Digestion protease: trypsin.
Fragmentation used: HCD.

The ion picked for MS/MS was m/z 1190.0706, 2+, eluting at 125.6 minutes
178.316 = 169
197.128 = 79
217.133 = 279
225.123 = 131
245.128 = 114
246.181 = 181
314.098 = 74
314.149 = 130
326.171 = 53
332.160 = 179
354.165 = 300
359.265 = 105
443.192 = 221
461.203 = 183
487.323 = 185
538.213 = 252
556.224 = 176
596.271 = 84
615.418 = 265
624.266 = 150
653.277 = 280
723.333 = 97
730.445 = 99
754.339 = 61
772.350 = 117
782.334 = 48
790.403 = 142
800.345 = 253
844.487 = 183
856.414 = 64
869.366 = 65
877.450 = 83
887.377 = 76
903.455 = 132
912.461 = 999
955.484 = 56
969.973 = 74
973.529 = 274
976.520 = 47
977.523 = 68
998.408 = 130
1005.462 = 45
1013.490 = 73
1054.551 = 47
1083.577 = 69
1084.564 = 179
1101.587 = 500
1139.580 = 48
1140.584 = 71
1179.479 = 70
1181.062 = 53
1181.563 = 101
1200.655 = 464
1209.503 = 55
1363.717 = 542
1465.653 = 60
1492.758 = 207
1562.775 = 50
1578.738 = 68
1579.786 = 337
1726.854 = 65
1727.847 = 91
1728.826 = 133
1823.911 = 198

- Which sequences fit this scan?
  (pyro)-QLESDPFSEYVQENDKGAIVK
How sure: almost certain

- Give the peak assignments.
  246.18 y2 +VK, 359.27 y3 +I, 487.32 y5 +GA, 615.42 y6 +K, 730.45 y7 +D, 844.49 y8 +N, 973.53 y9 +E, 1101.59 y10 +Q, 1200.66 y11 +V, 1363.72 y12 +Y, 1492.76 y13 +E, 1579.79 y14 +S, 790.40 y14^2, 1726.85 y15 +F, 1823.91 y16 +P, 912.46 y16^2, 969.97 y17^2 +D, 1013.49 y18^2 +S, 225.12 b2 +(pyro)-QL, 354.17 b3 +E, 556.22 b5 +SD, 653.28 b6 +P, 800.35 b7 +F, 887.38 b8 +S, 1179.48 b10 +EY, 1083.58 y10-H2O, 1084.56 y10-NH3, 1562.78 y14-NH3, 903.46 y16-H2O^2, 538.21 b5-H2O, 782.33 b7-H2O, 869.37 b8-H2O, 998.41 b9-H2O, 197.13 a2, 326.17 a3, 772.35 a7, 1181.06 precursor-H2O^2, 1181.56 precursor-NH3^2, 217.13 internal PF-CO, 245.13 internal PF, 314.15 internal PFS-H2O, 332.16 internal PFS, 461.20 internal PFSE, 624.27 internal PFSEY, 723.33 internal PFSEYV, 1727.85 y15+i

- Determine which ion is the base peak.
  The ion y16^2 gives the peak at m/z 912.461; it corresponds to the last 16 residues (PFSEYVQENDKGAIVK), charge 2+.

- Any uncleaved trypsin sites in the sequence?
  The missed-cleavage count is 1, with no cut after K16.

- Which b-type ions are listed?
  b2, b3, b5, b6, b7, b8 and b10.